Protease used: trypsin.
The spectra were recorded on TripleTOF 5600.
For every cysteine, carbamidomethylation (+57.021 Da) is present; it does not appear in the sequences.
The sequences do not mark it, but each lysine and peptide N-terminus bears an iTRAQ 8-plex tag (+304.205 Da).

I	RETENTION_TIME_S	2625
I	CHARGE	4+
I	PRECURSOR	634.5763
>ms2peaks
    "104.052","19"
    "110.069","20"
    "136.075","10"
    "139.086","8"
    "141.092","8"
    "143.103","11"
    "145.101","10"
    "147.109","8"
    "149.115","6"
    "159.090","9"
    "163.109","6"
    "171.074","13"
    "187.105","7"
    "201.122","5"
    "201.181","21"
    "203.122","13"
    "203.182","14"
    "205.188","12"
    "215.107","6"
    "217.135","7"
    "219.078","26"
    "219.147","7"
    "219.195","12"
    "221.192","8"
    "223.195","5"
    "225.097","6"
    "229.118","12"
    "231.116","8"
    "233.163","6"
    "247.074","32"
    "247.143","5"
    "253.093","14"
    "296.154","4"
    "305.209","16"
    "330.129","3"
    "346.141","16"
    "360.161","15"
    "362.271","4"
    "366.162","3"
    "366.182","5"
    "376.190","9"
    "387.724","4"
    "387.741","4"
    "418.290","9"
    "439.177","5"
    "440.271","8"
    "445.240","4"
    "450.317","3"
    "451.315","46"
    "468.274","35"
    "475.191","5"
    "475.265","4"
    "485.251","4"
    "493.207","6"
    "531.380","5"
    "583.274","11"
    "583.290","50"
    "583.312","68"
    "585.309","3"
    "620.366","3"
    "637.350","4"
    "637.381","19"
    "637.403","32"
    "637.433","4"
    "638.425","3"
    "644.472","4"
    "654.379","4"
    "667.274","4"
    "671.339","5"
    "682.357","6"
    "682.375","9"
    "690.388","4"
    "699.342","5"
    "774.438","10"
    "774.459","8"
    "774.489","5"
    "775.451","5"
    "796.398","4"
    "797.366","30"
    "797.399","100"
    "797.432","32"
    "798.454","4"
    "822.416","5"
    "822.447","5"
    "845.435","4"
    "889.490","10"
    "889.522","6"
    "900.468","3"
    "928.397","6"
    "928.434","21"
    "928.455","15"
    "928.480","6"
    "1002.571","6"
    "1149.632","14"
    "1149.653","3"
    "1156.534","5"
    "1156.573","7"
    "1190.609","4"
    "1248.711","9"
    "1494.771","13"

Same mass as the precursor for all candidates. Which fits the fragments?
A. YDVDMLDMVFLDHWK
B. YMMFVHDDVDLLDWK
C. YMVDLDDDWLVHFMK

A, YDVDMLDMVFLDHWK. Matches among the b and y ions: 17 for A, 3 for B and 5 for C.

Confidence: 99%
Explained peaks:
y1 451.315
y2 637.403
y3 774.459
y3++ 387.724
y4 889.490
y4++ 445.240
y5 1002.571
y6 1149.632
y7 1248.711
y8++ 690.388
y9 1494.771
b1 468.274
b2 583.312
b3 682.375
b4 797.399
b5 928.434
b7 1156.534
y2-NH3 620.366
a3 654.379
int(DVD) 330.129
int(VDM) 346.141
int(DML) 360.161
int(FLD) 376.190
imm M 104.052
imm H 110.069
imm Y 136.075
imm W 159.090